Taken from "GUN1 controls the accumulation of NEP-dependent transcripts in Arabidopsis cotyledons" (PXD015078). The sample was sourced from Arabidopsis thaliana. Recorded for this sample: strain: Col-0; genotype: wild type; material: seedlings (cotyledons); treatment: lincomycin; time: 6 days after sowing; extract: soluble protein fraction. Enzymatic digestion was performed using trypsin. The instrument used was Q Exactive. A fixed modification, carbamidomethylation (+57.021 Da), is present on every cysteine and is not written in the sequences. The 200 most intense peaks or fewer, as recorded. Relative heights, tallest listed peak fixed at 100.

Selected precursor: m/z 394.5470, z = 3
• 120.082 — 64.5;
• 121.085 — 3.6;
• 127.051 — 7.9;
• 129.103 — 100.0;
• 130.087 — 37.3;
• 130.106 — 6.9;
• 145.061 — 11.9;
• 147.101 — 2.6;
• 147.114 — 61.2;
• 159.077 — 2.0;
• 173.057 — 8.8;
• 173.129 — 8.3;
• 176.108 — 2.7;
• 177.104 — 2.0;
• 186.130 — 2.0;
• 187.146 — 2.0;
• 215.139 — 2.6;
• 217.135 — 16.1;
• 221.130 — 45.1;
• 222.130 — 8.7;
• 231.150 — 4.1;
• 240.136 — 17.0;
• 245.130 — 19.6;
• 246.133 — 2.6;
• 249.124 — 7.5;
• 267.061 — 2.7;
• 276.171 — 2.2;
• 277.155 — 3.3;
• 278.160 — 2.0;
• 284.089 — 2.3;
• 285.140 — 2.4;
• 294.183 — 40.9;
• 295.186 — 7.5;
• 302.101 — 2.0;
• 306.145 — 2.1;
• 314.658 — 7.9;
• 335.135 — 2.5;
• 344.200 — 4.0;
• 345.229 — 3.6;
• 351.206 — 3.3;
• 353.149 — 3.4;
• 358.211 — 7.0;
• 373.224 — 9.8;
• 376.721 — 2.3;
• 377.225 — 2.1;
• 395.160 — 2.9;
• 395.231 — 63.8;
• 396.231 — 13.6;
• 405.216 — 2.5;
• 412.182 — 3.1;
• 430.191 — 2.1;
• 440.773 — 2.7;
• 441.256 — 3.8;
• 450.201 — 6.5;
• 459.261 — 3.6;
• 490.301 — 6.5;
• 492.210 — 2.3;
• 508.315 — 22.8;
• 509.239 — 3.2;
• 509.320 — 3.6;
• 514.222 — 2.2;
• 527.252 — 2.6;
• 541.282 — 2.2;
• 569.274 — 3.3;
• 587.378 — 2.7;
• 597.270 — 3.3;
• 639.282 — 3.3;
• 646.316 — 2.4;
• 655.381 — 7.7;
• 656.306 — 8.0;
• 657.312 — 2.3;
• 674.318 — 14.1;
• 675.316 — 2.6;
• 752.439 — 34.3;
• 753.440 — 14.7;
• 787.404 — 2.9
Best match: DGEKPFITFK, near certain
Modifications: none; Molecular formula: C56H84N12O16; Explained intensity: 74%; Bonds covered: 8 of 9; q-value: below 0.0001; Observed mass: 1180.619 Da; Residues whose order the peaks leave open: D1-G2
Peak labels: 120.082 -> imm(F); 121.085 -> imm(F) M+1; 129.103 -> y1-H2O; 130.087 -> y1-NH3; 130.106 -> y1-H2O M+1; 145.061 -> a2; 147.114 -> y1; 173.057 -> b2; 187.146 -> internal IT-CO; 215.139 -> internal IT; 217.135 -> internal PF-CO; 221.130 -> internal TF-CO; 245.130 -> internal PF; 246.133 -> internal PF M+1; 249.124 -> internal TF; 276.171 -> y2-H2O; 277.155 -> y2-NH3; 284.089 -> b3-H2O; 294.183 -> y2; 295.186 -> y2 M+1; 302.101 -> b3; 373.224 -> internal KPF; 376.721 -> y6++; 377.225 -> y6++ M+1; 412.182 -> b4-H2O; 430.191 -> b4; 440.773 -> y7++; 459.261 -> internal PFIT; 490.301 -> y4-H2O; 508.315 -> y4; 509.239 -> b5-H2O; 509.320 -> y4 M+1; 527.252 -> b5; 655.381 -> y5; 656.306 -> b6-H2O; 657.312 -> b6-H2O M+1; 674.318 -> b6; 675.316 -> b6 M+1; 752.439 -> y6; 753.440 -> y6 M+1; 787.404 -> b7